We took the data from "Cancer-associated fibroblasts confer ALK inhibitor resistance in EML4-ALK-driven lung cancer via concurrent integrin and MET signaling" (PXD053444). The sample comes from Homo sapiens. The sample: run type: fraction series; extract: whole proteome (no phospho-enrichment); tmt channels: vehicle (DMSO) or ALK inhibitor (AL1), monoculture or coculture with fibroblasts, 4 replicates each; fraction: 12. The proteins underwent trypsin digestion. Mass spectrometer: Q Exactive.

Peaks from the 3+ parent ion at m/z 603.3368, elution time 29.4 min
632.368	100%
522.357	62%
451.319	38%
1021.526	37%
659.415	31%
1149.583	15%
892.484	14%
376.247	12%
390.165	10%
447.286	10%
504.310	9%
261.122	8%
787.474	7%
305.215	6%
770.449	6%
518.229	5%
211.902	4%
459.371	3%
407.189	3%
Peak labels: 451.32 [y1 +K(tmtpro)], 522.36 [y2 +A], 659.42 [y3 +H], 787.47 [y4 +Q], 376.25 [b1 +(tmtpro)-A], 447.29 [b2 +A], 504.31 [b3 +G], 632.37 [b4 +Q], 892.48 [b6 +PY], 1021.53 [b7 +E], 1149.58 [b8 +Q], 770.45 [y4-NH3], 261.12 [internal PY], 390.17 [internal PYE], 305.22 [cleaved tag]
Peptide: (tmtpro)-AAGQPYEQHAK(tmtpro) (0.99)
Chemical formula: C68[13C]14H128N18[15N]4O23 | Precursor error: +0.7 ppm | Explained intensity: 96% | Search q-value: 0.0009 | Protein: Cyclin-G-associated kinase (GAK, O14976) | Position in protein: 1279-1289 | Species: Homo sapiens | Residues the ladder does not order: P5-Y6